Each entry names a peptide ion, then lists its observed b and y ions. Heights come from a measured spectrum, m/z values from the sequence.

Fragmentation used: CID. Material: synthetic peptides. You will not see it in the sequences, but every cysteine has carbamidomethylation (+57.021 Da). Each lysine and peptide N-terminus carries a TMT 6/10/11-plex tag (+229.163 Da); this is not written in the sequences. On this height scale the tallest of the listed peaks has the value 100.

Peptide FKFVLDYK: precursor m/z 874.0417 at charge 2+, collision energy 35
376.2757: 14 <y1>
377.2386: 2 <b1>
539.3391: 100 <y2>
604.8758: 15 <b6^2+>
654.3660: 8 <y3>
686.4075: 8 <b7^2+>
734.4965: 11 <b2>
767.4501: 8 <y4>
866.5185: 3 <y5>
881.5649: 4 <b3>
980.6334: 8 <b4>
1013.5869: 9 <y6>
1093.7174: 8 <b5>
1208.7444: 95 <b6>
1370.8448: 5 <y7>
1371.8077: 7 <b7>

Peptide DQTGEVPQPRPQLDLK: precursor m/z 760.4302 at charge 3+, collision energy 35
345.1971: 22 <b1>
359.2390: 3 <y4^2+>
376.2757: 30 <y1>
471.7947: 6 <y6^2+>
473.2557: 16 <b2>
489.3598: 95 <y2>
549.8453: 3 <y7^2+>
574.3034: 16 <b3>
598.3716: 16 <y8^2+>
604.3867: 13 <y3>
631.3249: 22 <b4>
662.4009: 8 <y9^2+>
669.3542: 21 <b10^2+>
710.9273: 71 <y10^2+>
717.4708: 41 <y4>
781.9099: 10 <b12^2+>
824.9828: 14 <y12^2+>
838.4519: 8 <b13^2+>
845.5294: 10 <y5>
853.4935: 30 <y13^2+>
859.4359: 51 <b6>
895.9653: 100 <b14^2+>
904.0174: 25 <y14^2+>
942.5822: 35 <y6>
952.5074: 17 <b15^2+>
956.4886: 11 <b7>
968.0467: 22 <y15^2+>
1084.5472: 14 <b8>
1098.6832: 3 <y7>
1181.6000: 3 <b9>
1195.7361: 3 <y8>
1323.7946: 3 <y9>
1420.8474: 5 <y10>

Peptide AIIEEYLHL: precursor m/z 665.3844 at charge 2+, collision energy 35
269.1608: 21 <y2>
301.2073: 2 <b1>
382.2449: 3 <y3>
414.2914: 4 <b2>
527.3754: 4 <b3>
545.3082: 5 <y4>
599.8371: 71 <b8^2+>
674.3508: 2 <y5>
785.4606: 24 <b5>
803.3934: 1 <y6>
916.4775: 2 <y7>
948.5240: 38 <b6>
1029.5615: 1 <y8>
1061.6080: 100 <b7>

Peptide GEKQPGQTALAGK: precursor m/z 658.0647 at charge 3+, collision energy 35
287.1917: 2 <b1>
344.7314: 2 <y5^2+>
376.2757: 14 <y1>
387.2497: 8 <b3^2+>
416.2343: 10 <b2>
433.2972: 54 <y2>
451.2790: 44 <b4^2+>
487.7953: 3 <y8^2+>
499.8054: 3 <b5^2+>
504.3343: 79 <y3>
528.3161: 23 <b6^2+>
536.3217: 15 <y9^2+>
592.3454: 81 <b7^2+>
600.3509: 3 <y10^2+>
617.4184: 62 <y4>
642.8693: 32 <b8^2+>
678.3878: 100 <b9^2+>
688.4555: 32 <y5>
734.9298: 95 <b10^2+>
770.4484: 69 <b11^2+>
773.4922: 7 <b3>
778.9799: 17 <y11^2+>
789.5032: 31 <y6>
798.9591: 9 <b12^2+>
843.5012: 6 <y12^2+>
901.5507: 33 <b4>
917.5618: 6 <y7>
974.5832: 4 <y8>
1055.6250: 2 <b6>
1071.6360: 19 <y9>
1183.6836: 4 <b7>
1199.6946: 2 <y10>

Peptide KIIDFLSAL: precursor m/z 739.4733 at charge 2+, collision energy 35
464.8152: 100 <b4^2+>
538.3494: 49 <b5^2+>
550.3235: 1 <y5>
587.4281: 4 <b1>
594.8915: 51 <b6^2+>
638.4075: 86 <b7^2+>
665.3505: 94 <y6>
673.9260: 37 <b8^2+>
700.5121: 3 <b2>
813.5963: 5 <b3>
928.6232: 9 <b4>
1075.6915: 5 <b5>
1188.7756: 6 <b6>

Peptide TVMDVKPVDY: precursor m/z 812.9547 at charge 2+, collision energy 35
331.2179: 4 <b1>
430.2863: 7 <b2>
493.2293: 3 <y4>
561.3268: 5 <b3>
566.8436: 31 <b6^2+>
615.3701: 2 <b7^2+>
664.9042: 17 <b8^2+>
676.3537: 41 <b4>
722.4177: 100 <b9^2+>
775.4221: 6 <b5>
850.4872: 7 <y5>
949.5556: 25 <y6>
1064.5825: 5 <y7>
1132.6801: 8 <b6>
1195.6230: 7 <y8>
1294.6914: 4 <y9>

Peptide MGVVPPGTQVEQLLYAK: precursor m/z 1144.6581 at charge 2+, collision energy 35
361.2107: 5 <b1>
376.2757: 4 <y1>
418.2321: 17 <b2>
447.3128: 4 <y2>
517.3006: 45 <b3>
610.3762: 8 <y3>
616.3690: 71 <b4>
713.4218: 2 <b5>
723.4603: 5 <y4>
788.4508: 2 <y12^2+>
836.9772: 54 <y13^2+>
886.5114: 2 <y14^2+>
964.6029: 5 <y6>
968.5436: 1 <b8>
1093.6455: 5 <y7>
1096.6022: 2 <b9>
1192.7139: 2 <y8>
1195.6707: 3 <b10>
1320.7725: 3 <y9>
1324.7133: 3 <b11>
1421.8202: 1 <y10>
1452.7719: 2 <b12>
1478.8416: 7 <y11>
1565.8558: 2 <b13>
1575.8944: 8 <y12>
1672.9471: 100 <y13>
1678.9399: 5 <b14>
1772.0155: 9 <y14>
1842.0033: 3 <b15>
1913.0404: 3 <b16>
1928.1055: 2 <y16>

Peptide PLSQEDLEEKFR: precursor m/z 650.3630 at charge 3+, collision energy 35
322.1874: 1 <y2>
340.2263: 9 <y3^2+>
404.7476: 15 <y4^2+>
440.3070: 6 <b2>
469.2689: 3 <y5^2+>
525.8109: 100 <y6^2+>
527.3391: 4 <b3>
583.3243: 14 <y7^2+>
655.3976: 4 <b4>
679.4453: 3 <y3>
711.8749: 2 <y9^2+>
755.3910: 12 <y10^2+>
784.4402: 9 <b5>
808.4879: 3 <y4>
811.9330: 6 <y11^2+>
814.4508: 6 <b10^2+>
887.9850: 22 <b11^2+>
899.4672: 55 <b6>
937.5305: 2 <y5>
1012.5513: 4 <b7>
1050.6145: 3 <y6>
1141.5939: 5 <b8>
1165.6415: 1 <y7>
1270.6365: 2 <b9>

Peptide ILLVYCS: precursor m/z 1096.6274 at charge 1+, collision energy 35
343.2543: 13 <b1>
429.1439: 1 <y3>
456.3383: 37 <b2>
569.4224: 72 <b3>
668.4908: 100 <b4>
754.3804: 2 <y6>
831.5541: 67 <b5>
991.5848: 61 <b6>

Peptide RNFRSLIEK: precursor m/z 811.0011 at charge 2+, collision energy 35
376.2757: 100 <y1>
386.2713: 15 <b1>
402.2455: 4 <b4^2+>
487.8134: 4 <y6^2+>
500.3142: 11 <b2>
505.3183: 19 <y2>
558.8456: 11 <b7^2+>
618.4024: 17 <y3>
623.3669: 98 <b8^2+>
647.3827: 6 <b3>
731.4865: 38 <y4>
818.5185: 36 <y5>
890.5158: 2 <b5>
974.6196: 6 <y6>
1003.5999: 4 <b6>
1116.6840: 15 <b7>
1121.6880: 19 <y7>
1235.7310: 30 <y8>
1245.7266: 87 <b8>

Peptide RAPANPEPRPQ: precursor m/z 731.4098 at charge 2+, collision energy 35
244.1292: 3 <y2>
386.2713: 7 <b1>
418.7506: 1 <b6^2+>
457.3084: 3 <b2>
483.2719: 1 <b7^2+>
497.2831: 100 <y4>
531.7983: 1 <b8^2+>
609.8489: 20 <b9^2+>
625.3983: 3 <b4>
626.3256: 5 <y5>
658.3752: 9 <b10^2+>
723.3784: 23 <y6>
739.4412: 6 <b5>
836.4940: 4 <b6>
837.4213: 2 <y7>
965.5366: 92 <b7>
1005.5112: 8 <y9>
1076.5483: 10 <y10>

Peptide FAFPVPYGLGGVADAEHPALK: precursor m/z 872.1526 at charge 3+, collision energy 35
329.2285: 2 <y4^2+>
376.2757: 14 <y1>
377.2386: 8 <b1>
397.7579: 7 <y5^2+>
448.2757: 12 <b2>
462.2792: 1 <y6^2+>
489.3598: 11 <y2>
497.7978: 10 <y7^2+>
555.3113: 10 <y8^2+>
560.3969: 7 <y3>
590.8298: 4 <y9^2+>
595.3442: 26 <b3>
640.3640: 5 <y10^2+>
657.4497: 100 <y4>
668.8748: 7 <y11^2+>
692.3969: 3 <b4>
697.3855: 7 <y12^2+>
782.4382: 5 <y14^2+>
791.4653: 56 <b5>
794.5086: 14 <y5>
912.4963: 35 <y16^2+>
923.5512: 6 <y6>
962.0305: 2 <y17^2+>
979.5042: 48 <b17^2+>
994.5883: 9 <y7>
1010.5569: 26 <y18^2+>
1028.0305: 2 <b18^2+>
1051.5814: 6 <b7>
1063.5491: 4 <b19^2+>
1084.0911: 4 <y19^2+>
1108.6029: 4 <b8>
1109.6152: 11 <y8>
1120.0911: 9 <b20^2+>
1180.6523: 12 <y9>
1221.6869: 9 <b9>
1278.7084: 3 <b10>
1279.7208: 3 <y10>
1335.7299: 5 <b11>
1336.7422: 5 <y11>
1393.7637: 3 <y12>
1434.7983: 5 <b12>
1505.8354: 3 <b13>
1506.8478: 3 <y13>
1620.8623: 5 <b14>
1691.8994: 2 <b15>
1820.9420: 8 <b16>
1823.9854: 2 <y16>